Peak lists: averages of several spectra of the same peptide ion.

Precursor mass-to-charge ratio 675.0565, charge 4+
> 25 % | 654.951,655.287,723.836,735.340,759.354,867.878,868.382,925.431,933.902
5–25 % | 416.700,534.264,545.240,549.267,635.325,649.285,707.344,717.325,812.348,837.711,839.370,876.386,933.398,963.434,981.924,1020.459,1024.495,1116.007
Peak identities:
- 416.700: b9(2+)
- 534.264: y4
- 635.325: int(PMGHVL)
- 649.285: y5
- 654.951: y17(3+)
- 655.287: y17(3+)+i
- 707.344: a8
- 717.325: b8-18
- 723.836: y12(2+)
- 735.340: b8
- 759.354: y13(2+)
- 812.348: y6
- 837.711: y23(3+)
- 839.370: y14(2+)
- 867.878: y15(2+)
- 868.382: y15(2+)+i
- 925.431: y7
- 933.398: y16(2+)
- 933.902: y16(2+)+i
- 963.434: b10
- 981.924: y17(2+)
- 1024.495: y8
Likeliest peptide: AN(+0.98)SGHPGLPMGC(+57.02)APMGHVLYDEVMR 99%
Molecular formula: C114H177N33O35S4; Calculated mass: 2696.1968 Da; Backbone bonds with an ion: 12 of 24; Taxon: Zea mays; Order taken from the database: A1-N2, S3-L8, P14-H17, E22-R25

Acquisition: This sample is of Zea mays origin. MS2 fragmentation method: CID.